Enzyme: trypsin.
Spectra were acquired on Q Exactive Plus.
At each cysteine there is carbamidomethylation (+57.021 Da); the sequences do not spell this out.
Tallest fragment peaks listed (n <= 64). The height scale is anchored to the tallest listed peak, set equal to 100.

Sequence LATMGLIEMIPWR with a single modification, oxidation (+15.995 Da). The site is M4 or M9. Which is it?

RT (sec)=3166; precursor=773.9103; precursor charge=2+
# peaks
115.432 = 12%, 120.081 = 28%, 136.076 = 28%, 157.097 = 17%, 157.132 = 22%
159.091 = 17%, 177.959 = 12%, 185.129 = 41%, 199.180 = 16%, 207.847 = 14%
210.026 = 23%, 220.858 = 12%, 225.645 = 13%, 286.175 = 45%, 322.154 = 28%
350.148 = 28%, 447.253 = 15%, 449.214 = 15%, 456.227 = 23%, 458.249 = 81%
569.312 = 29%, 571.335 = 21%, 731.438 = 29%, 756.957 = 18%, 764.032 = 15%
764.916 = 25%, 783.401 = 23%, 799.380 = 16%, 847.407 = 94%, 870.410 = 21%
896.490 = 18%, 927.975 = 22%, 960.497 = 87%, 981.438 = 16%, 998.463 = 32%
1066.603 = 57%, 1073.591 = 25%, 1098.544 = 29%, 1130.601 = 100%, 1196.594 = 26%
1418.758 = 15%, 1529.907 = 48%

The site is M9, that is, LATMGLIEM[+15.9949]IPWR. For y6 at 847.407, y7 at 960.497 and y9 at 1130.601, M9 gives a match and placement on M4 gives none.

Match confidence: 0.99
Interpreted peaks: 157.132 a2, 159.091 W immonium, 185.129 b2, 286.175 b3, 456.227 b5-H2O, 458.249 y3, 569.312 b6-H2O, 571.335 y4, 847.407 y6, 960.497 y7, 1066.603 y9-CH4SO, 1073.591 y8, 1130.601 y9